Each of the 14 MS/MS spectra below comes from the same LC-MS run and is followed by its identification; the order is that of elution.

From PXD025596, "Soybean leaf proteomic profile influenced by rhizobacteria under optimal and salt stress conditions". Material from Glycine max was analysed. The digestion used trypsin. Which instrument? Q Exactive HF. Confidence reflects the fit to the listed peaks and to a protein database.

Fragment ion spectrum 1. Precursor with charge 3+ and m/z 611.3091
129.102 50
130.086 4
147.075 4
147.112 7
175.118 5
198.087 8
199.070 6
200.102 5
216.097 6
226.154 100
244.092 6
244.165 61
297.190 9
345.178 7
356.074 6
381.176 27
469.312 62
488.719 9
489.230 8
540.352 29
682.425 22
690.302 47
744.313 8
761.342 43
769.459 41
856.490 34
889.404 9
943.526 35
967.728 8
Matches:
1. KSEGSSNAQSSSAAAPKPK, probability 99%
Error: -0.9 ppm
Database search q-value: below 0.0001
Order taken from the database: K1-E3, G4-S5, S6-N7, P16-K17
Identified fragments: 147.112 = y1 +K | 244.165 = y2 +P | 469.312 = y4 +PK | 540.352 = y5 +A | 682.425 = y7 +AA | 769.459 = y8 +S | 856.490 = y9 +S | 943.526 = y10 +S | 345.178 = b3 +KSE | 489.230 = b5 +GS | 690.302 = b7 +SN | 761.342 = b8 +A | 381.176 = b8^2 | 889.404 = b9 +Q | 488.719 = b10^2 +S | 129.102 = y1-H2O | 130.086 = y1-NH3 | 226.154 = y2-H2O | 744.313 = b8-NH3 | 198.087 = internal-QS-H2O | 200.102 = internal-AQ | 216.097 = internal-QS | 297.190 = internal-APK

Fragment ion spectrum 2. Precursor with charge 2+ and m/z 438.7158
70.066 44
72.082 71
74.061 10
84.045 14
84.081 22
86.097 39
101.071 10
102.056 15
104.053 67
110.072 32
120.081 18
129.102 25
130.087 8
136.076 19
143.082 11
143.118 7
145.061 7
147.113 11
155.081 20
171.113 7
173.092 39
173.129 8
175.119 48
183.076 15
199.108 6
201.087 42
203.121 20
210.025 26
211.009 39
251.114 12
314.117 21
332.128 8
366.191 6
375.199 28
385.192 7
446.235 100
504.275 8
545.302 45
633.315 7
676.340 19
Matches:
1. EAMVAAER, probability 99%
Error: -0.1 ppm
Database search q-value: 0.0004
Order taken from the database: E1-A2, A6-E7
Identified fragments: 175.119 = y1 +R | 375.199 = y3 +AE | 446.235 = y4 +A | 545.302 = y5 +V | 676.340 = y6 +M | 201.087 = b2 +EA | 332.128 = b3 +M | 183.076 = b2-H2O | 314.117 = b3-H2O | 102.056 = a1 | 173.092 = a2 | 143.082 = internal-AA | 143.118 = internal-VA-CO | 171.113 = internal-VA | 72.082 = Imm-V | 84.045 = Imm-E-H2O | 104.053 = Imm-M

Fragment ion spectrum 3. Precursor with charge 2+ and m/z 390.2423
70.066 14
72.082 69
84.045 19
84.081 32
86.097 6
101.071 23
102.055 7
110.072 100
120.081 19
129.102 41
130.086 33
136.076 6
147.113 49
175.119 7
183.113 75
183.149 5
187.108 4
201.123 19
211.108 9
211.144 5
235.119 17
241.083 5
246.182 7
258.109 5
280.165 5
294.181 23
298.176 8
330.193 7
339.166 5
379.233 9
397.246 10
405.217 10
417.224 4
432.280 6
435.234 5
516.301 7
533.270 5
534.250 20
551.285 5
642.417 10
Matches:
1. HPLSVVK, probability 99%
Error: -0.1 ppm
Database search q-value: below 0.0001
Order taken from the database: none
Identified fragments: 147.113 = y1 +K | 246.182 = y2 +V | 432.280 = y4 +SV | 642.417 = y6 +PL | 235.119 = b2 +HP | 435.234 = b4 +LS | 129.102 = y1-H2O | 130.086 = y1-NH3 | 330.193 = b3-H2O | 417.224 = b4-H2O | 183.113 = internal-LS-H2O | 183.149 = internal-PL-CO | 187.108 = internal-SV | 201.123 = internal-LS | 211.144 = internal-PL | 280.165 = internal-PLS-H2O | 298.176 = internal-PLS | 397.246 = internal-PLSV | 70.066 = Imm-P | 72.082 = Imm-V | 84.081 = Imm-K-NH3 | 86.097 = Imm-L/I | 110.072 = Imm-H

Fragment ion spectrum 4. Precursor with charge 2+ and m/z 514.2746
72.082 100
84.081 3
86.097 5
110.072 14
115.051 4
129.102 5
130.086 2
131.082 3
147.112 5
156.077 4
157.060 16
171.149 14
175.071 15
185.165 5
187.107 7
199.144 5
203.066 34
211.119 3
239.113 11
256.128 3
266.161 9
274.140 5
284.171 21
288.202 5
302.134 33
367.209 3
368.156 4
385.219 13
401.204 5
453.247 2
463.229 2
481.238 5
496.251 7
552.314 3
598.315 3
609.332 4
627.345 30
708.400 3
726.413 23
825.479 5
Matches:
1. SDVVIETHK, probability 99%
Error: +0.1 ppm
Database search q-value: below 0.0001
Order taken from the database: S1-D2, I5-E6
Identified fragments: 147.112 = y1 +K | 284.171 = y2 +H | 385.219 = y3 +T | 627.345 = y5 +IE | 726.413 = y6 +V | 825.479 = y7 +V | 203.066 = b2 +SD | 302.134 = b3 +V | 401.204 = b4 +V | 129.102 = y1-H2O | 130.086 = y1-NH3 | 266.161 = y2-H2O | 367.209 = y3-H2O | 496.251 = y4-H2O | 609.332 = y5-H2O | 708.400 = y6-H2O | 175.071 = a2 | 274.140 = a3 | 171.149 = internal-VV-CO | 199.144 = internal-VV | 211.119 = internal-TH-CO | 239.113 = internal-TH | 368.156 = internal-ETH | 481.238 = internal-IETH | 72.082 = Imm-V | 84.081 = Imm-K-NH3 | 86.097 = Imm-L/I | 110.072 = Imm-H

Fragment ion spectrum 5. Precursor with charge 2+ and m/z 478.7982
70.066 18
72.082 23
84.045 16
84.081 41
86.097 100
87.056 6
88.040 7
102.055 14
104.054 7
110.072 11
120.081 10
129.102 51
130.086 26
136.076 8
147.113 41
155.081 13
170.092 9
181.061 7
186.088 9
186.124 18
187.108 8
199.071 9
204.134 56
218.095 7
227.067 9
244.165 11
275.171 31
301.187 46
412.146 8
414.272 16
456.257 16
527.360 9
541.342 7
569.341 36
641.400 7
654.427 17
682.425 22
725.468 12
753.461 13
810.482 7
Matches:
1. RAVELIAGK, probability 99%
Error: +0.4 ppm
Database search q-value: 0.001
Order taken from the database: R1-E4
Identified fragments: 147.113 = y1 +K | 204.134 = y2 +G | 275.171 = y3 +A | 456.257 = b4 | 569.341 = b5 +L | 682.425 = b6 +I | 753.461 = b7 +A | 810.482 = b8 +G | 129.102 = y1-H2O | 130.086 = y1-NH3 | 186.124 = y2-H2O | 187.108 = y2-NH3 | 541.342 = a5 | 654.427 = a6 | 725.468 = a7 | 72.082 = Imm-V | 84.045 = Imm-E-H2O | 84.081 = Imm-K-NH3 | 86.097 = Imm-L/I | 102.055 = Imm-E

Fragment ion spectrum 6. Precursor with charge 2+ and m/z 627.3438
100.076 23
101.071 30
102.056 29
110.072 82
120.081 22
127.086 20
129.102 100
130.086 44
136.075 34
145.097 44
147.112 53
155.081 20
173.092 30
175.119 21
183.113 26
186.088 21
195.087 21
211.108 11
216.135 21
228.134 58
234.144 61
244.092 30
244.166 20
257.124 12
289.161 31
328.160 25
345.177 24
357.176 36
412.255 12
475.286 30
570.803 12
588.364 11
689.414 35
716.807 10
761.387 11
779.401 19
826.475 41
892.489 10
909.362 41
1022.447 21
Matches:
1. LNEAHTLLQSK, probability 99%
Error: -3.6 ppm
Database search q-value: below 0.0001
Order taken from the database: T6-L7
Identified fragments: 147.112 = y1 +K | 234.144 = y2 +S | 475.286 = y4 +LQ | 689.414 = y6 +TL | 826.475 = y7 +H | 570.803 = y10^2 +NEA | 228.134 = b2 +LN | 357.176 = b3 +E | 779.401 = b7 | 892.489 = b8 +L | 129.102 = y1-H2O | 130.086 = y1-NH3 | 216.135 = y2-H2O | 345.177 = y3-NH3 | 211.108 = b2-NH3 | 761.387 = b7-H2O | 244.092 = internal-NE | 101.071 = Imm-Q | 102.056 = Imm-E | 110.072 = Imm-H

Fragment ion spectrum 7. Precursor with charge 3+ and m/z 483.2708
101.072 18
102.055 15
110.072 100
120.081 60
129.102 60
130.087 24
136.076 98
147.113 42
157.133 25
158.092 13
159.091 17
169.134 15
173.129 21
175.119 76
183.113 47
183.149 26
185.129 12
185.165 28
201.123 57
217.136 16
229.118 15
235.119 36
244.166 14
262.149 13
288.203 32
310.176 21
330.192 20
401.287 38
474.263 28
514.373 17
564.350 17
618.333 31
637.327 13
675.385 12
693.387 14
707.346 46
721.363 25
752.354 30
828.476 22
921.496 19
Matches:
1. HPLDQQNTLLLR, probability 90%
Error: -2.6 ppm
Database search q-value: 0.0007
Order taken from the database: H1-P2, L3-T8
Identified fragments: 175.119 = y1 +R | 288.203 = y2 +L | 401.287 = y3 +L | 514.373 = y4 +L | 235.119 = b2 +HP | 158.092 = y1-NH3 | 330.192 = b3-H2O | 101.072 = Imm-Q | 110.072 = Imm-H

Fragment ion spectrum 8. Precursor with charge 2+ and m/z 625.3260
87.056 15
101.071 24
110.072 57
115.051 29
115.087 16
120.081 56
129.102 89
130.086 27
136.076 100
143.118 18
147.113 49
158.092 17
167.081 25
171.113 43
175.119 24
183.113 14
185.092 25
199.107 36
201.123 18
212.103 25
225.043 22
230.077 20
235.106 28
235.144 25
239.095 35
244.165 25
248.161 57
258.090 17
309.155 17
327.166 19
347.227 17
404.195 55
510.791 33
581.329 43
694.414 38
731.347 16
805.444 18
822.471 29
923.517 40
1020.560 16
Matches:
1. GGDPTQISFVTK, probability 99%
Error: +1.9 ppm
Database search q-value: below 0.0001
Order taken from the database: S8-F9
Identified fragments: 147.113 = y1 +K | 248.161 = y2 +T | 347.227 = y3 +V | 581.329 = y5 +SF | 694.414 = y6 +I | 822.471 = y7 +Q | 923.517 = y8 +T | 510.791 = y9^2 +P | 115.051 = b2 +GG | 230.077 = b3 +D | 129.102 = y1-H2O | 130.086 = y1-NH3 | 805.444 = y7-NH3 | 87.056 = a2 | 309.155 = internal-PTQ-H2O | 327.166 = internal-PTQ | 101.071 = Imm-Q | 120.081 = Imm-F

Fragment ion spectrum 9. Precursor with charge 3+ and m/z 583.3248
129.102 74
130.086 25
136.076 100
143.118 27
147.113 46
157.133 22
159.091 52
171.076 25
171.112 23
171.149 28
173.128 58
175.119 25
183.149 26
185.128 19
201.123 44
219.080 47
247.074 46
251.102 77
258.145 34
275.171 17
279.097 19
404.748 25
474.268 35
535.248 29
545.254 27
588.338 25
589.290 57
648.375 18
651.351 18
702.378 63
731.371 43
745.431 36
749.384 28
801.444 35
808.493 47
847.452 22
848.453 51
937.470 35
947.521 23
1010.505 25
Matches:
1. KYGADITVVVIDAQQK, probability 99%
Error: +0.6 ppm
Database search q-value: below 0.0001
Order taken from the database: K1-D5, I6-T7, A13-Q14
Identified fragments: 147.113 = y1 +K | 275.171 = y2 +Q | 474.268 = y4 +AQ | 589.290 = y5 +D | 702.378 = y6 +I | 801.444 = y7 +V | 535.248 = b5 | 749.384 = b7 +IT | 848.453 = b8 +V | 947.521 = b9 +V | 129.102 = y1-H2O | 130.086 = y1-NH3 | 258.145 = y2-NH3 | 731.371 = b7-H2O | 136.076 = Imm-Y

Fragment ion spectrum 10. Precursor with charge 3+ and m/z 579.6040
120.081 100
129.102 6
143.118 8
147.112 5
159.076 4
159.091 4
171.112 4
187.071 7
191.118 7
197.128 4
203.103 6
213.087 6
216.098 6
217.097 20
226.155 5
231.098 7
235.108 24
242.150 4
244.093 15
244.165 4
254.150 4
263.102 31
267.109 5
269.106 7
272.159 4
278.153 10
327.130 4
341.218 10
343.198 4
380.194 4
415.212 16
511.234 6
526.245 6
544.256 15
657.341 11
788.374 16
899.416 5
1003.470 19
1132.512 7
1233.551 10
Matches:
1. FDAGLTESQMIEHMK, probability 99%
Error: -0.4 ppm
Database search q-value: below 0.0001
Order taken from the database: F1-D2, A3-L5, S8-Q9
Identified fragments: 147.112 = y1 +K | 278.153 = y2 +M | 415.212 = y3 +H | 544.256 = y4 +E | 657.341 = y5 +I | 788.374 = y6 +M | 1003.470 = y8 +SQ | 1132.512 = y9 +E | 1233.551 = y10 +T | 263.102 = b2 +FD | 129.102 = y1-H2O | 526.245 = y4-H2O | 899.416 = y7-NH3 | 235.108 = a2 | 143.118 = internal-GL-CO | 159.076 = internal-DA-CO | 171.112 = internal-GL | 187.071 = internal-DA | 203.103 = internal-TE-CO | 213.087 = internal-TE-H2O | 216.098 = internal-SQ | 231.098 = internal-TE | 242.150 = internal-AGL | 244.093 = internal-DAG | 254.150 = internal-GLT-H2O | 267.109 = internal-EH | 269.106 = internal-HM | 272.159 = internal-GLT | 343.198 = internal-AGLT | 380.194 = internal-IEH | 511.234 = internal-MIEH | 120.081 = Imm-F

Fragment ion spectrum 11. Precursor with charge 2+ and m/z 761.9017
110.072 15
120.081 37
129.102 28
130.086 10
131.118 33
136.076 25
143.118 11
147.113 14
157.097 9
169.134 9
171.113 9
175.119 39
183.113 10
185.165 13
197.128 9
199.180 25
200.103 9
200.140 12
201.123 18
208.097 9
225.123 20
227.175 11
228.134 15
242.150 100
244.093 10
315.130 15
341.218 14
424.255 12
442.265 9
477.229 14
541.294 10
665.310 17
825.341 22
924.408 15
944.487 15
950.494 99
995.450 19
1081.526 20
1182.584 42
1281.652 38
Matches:
1. LQVTMPSYVSLER, probability 90%
Error: +1.8 ppm
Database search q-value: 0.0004
Order taken from the database: L1-Q2, P6-E12
Identified fragments: 175.119 = y1 +R | 950.494 = y8 | 1081.526 = y9 +M | 1182.584 = y10 +T | 1281.652 = y11 +V | 242.150 = b2 +LQ | 341.218 = b3 +V | 442.265 = b4 +T | 225.123 = b2-NH3 | 424.255 = b4-H2O | 183.113 = internal-VT-H2O | 200.140 = internal-QV-CO | 201.123 = internal-VT | 228.134 = internal-QV | 136.076 = Imm-Y

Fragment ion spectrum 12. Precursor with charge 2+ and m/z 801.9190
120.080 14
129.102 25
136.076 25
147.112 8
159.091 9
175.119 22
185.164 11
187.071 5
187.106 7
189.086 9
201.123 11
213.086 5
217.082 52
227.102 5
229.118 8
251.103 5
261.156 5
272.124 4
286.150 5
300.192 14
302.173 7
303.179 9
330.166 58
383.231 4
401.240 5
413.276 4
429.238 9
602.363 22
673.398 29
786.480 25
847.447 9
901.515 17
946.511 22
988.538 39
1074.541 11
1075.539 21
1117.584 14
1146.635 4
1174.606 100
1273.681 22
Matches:
1. TDLVGESDIASLVQR, probability 99%
Error: -1.6 ppm
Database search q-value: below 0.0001
Order taken from the database: T1-D2, S11-V13
Identified fragments: 175.119 = y1 +R | 303.179 = y2 +Q | 602.363 = y5 +SLV | 673.398 = y6 +A | 786.480 = y7 +I | 901.515 = y8 +D | 988.538 = y9 +S | 1117.584 = y10 +E | 1174.606 = y11 +G | 1273.681 = y12 +V | 217.082 = b2 +TD | 330.166 = b3 +L | 429.238 = b4 +V | 286.150 = y2-NH3 | 189.086 = a2 | 302.173 = a3 | 401.240 = a4 | 187.071 = internal-GE | 201.123 = internal-SL | 229.118 = internal-DL | 300.192 = internal-SLV

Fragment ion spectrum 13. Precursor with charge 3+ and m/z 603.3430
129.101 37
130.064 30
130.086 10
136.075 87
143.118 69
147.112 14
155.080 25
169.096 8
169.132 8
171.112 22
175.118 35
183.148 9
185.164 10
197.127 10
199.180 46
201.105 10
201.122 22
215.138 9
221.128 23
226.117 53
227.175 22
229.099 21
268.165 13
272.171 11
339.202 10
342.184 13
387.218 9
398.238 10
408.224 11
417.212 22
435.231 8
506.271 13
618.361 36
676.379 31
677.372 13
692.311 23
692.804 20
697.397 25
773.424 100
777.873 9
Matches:
1. LLEPMLPQLPGIAPYR, probability 90%
Error: +0.3 ppm
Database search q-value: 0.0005
Order taken from the database: E3-L6, P7-L9, G11-I12, P14-Y15
Identified fragments: 175.118 = y1 +R | 435.231 = y3 +PY | 506.271 = y4 +A | 676.379 = y6 +GI | 773.424 = y7 +P | 387.218 = y7^2 | 227.175 = b2 +LL | 697.397 = b6 | 199.180 = a2 | 268.165 = internal-LPG | 339.202 = internal-LPQ | 342.184 = internal-PML | 136.075 = Imm-Y

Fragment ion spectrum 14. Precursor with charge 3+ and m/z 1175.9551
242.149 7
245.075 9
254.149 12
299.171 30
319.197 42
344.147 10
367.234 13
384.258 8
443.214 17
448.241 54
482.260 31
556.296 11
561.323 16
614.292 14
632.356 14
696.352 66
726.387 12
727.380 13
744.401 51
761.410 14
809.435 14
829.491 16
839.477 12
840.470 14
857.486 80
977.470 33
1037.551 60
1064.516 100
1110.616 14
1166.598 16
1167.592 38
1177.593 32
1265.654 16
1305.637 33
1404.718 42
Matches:
1. IQGIGAGFIPGVLDVDLLDEVVQISSEEAIETAK, probability 90%
Error: -1.9 ppm
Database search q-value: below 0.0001
Order taken from the database: I1-Q2, I4-F8, P10-V12, L13-V21, S26-E27, T32-K34
Identified fragments: 319.197 = y3 +TAK | 448.241 = y4 +E | 561.323 = y5 +I | 632.356 = y6 +A | 761.410 = y7 +E | 977.470 = y9 +SE | 1064.516 = y10 +S | 1177.593 = y11 +I | 1305.637 = y12 +Q | 1404.718 = y13 +V | 242.149 = b2 +IQ | 299.171 = b3 +G | 744.401 = b8 | 857.486 = b9 +I | 1110.616 = b12 +PGV | 726.387 = b8-H2O | 727.380 = b8-NH3 | 839.477 = b9-H2O | 840.470 = b9-NH3 | 829.491 = a9 | 245.075 = internal-DE | 254.149 = internal-PGV | 344.147 = internal-DEV | 367.234 = internal-IPGV | 443.214 = internal-LDVD | 482.260 = internal-PGVLD